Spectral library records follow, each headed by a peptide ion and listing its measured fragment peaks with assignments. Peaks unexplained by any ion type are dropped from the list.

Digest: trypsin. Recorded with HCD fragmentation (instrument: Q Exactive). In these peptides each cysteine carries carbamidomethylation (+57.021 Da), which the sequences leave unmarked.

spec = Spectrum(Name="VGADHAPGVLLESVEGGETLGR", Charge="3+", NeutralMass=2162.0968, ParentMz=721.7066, data={
    1246.633: (88, "b13"),
    1228.630: (139, "b13-H2O"),
    1159.607: (90, "b12"),
    1133.543: (203, "y11"),
    1115.531: (70, "y11-H2O"),
    1030.566: (149, "b11"),
    1004.499: (325, "y10"),
    986.496: (42, "y10-H2O"),
    917.478: (716, "b10"),
    899.465: (19, "b10-H2O"),
    889.486: (16, "a10"),
    818.399: (999, "y8"),
    804.399: (367, "b9"),
    800.386: (92, "y8-H2O"),
    786.388: (18, "b9-H2O"),
    705.332: (71, "b8"),
    689.356: (925, "y7"),
    673.359: (19, "b14^2"),
    671.350: (21, "y7-H2O"),
    664.354: (20, "b14-H2O^2"),
    632.336: (211, "y6"),
    623.822: (62, "b13^2"),
    614.819: (204, "b13-H2O^2"),
    609.363: (18, "internal-PGVLLE"),
    580.309: (88, "b12^2"),
    575.315: (62, "y5"),
    571.309: (18, "b12-H2O^2"),
    551.256: (214, "b6"),
    523.261: (26, "a6"),
    515.788: (125, "b11^2"),
    506.784: (17, "b11-H2O^2"),
    480.221: (21, "b5"),
    459.245: (209, "b10^2"),
    446.272: (131, "y4"),
    402.704: (45, "b9^2"),
    356.218: (37, "internal-LLE"),
    345.224: (55, "y3"),
    330.165: (39, "internal-LES"),
    316.150: (29, "internal-ESV"),
    312.155: (104, "internal-LES-H2O"),
    298.139: (33, "internal-ESV-H2O"),
    286.142: (10, "internal-VEG"),
    243.133: (88, "internal-LE"),
    232.140: (101, "y2"),
    229.118: (40, "internal-VE"),
    228.134: (44, "b3"),
    227.175: (65, "internal-LL"),
    217.084: (17, "internal-ES"),
    215.141: (27, "internal-TL"),
    213.162: (18, "internal-VL"),
    201.123: (34, "internal-VE-CO"),
    200.140: (39, "a3"),
    199.180: (57, "internal-LL-CO"),
    199.071: (35, "internal-ES-H2O"),
    187.107: (49, "internal-SV"),
    185.165: (14, "internal-VL-CO"),
    175.119: (75, "y1"),
    169.098: (15, "internal-AP"),
    159.113: (69, "internal-SV-CO")
})
Probability: 0.99

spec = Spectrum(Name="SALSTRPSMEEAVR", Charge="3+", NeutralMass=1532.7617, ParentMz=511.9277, data={
    918.430: (77, "y8"),
    734.350: (11, "y6"),
    723.871: (62, "y13^2"),
    688.353: (871, "y12^2"),
    679.847: (51, "y12-H2O^2 M+1"),
    679.347: (51, "y12-H2O^2"),
    631.811: (999, "y11^2"),
    622.805: (36, "y11-H2O^2"),
    603.310: (22, "y5"),
    588.295: (180, "y10^2"),
    579.292: (13, "y10-H2O^2"),
    537.771: (17, "y9^2"),
    474.268: (44, "y4"),
    459.722: (20, "y8^2"),
    458.274: (20, "internal-LSTR"),
    345.224: (50, "y3"),
    345.187: (17, "internal-STR"),
    274.187: (13, "y2"),
    272.159: (39, "b3"),
    254.150: (16, "b3-H2O"),
    244.165: (17, "a3"),
    201.123: (37, "internal-LS"),
    185.128: (11, "internal-AL"),
    183.113: (13, "internal-LS-H2O"),
    175.119: (111, "y1"),
    173.129: (35, "internal-LS-CO"),
    171.113: (26, "internal-AV"),
    159.076: (245, "b2"),
    158.092: (16, "y1-NH3"),
    157.133: (38, "internal-AL-CO"),
    143.118: (37, "internal-AV-CO"),
    141.066: (18, "b2-H2O"),
    131.081: (412, "a2"),
    112.087: (13, "immonium R-NH3")
})
Probability: 0.99

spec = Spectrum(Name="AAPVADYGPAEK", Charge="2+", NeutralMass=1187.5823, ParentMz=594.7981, data={
    1046.513: (109, "y10"),
    949.462: (201, "y9"),
    850.392: (702, "y8"),
    779.357: (177, "y7"),
    664.329: (164, "y6"),
    559.279: (38, "y11^2"),
    523.761: (999, "y10^2"),
    501.267: (106, "y5"),
    444.247: (63, "y4"),
    383.191: (105, "internal-PVAD"),
    339.201: (41, "b4"),
    268.165: (89, "internal-APV"),
    258.145: (39, "y2-H2O"),
    240.133: (102, "b3"),
    147.113: (191, "y1"),
    143.082: (100, "b2"),
    136.076: (202, "immonium Y"),
    130.086: (86, "y1-NH3"),
    129.102: (199, "y1-H2O"),
    115.087: (134, "a2"),
    84.081: (128, "immonium K-NH3"),
    84.045: (53, "immonium E-H2O")
})
Probability: 0.99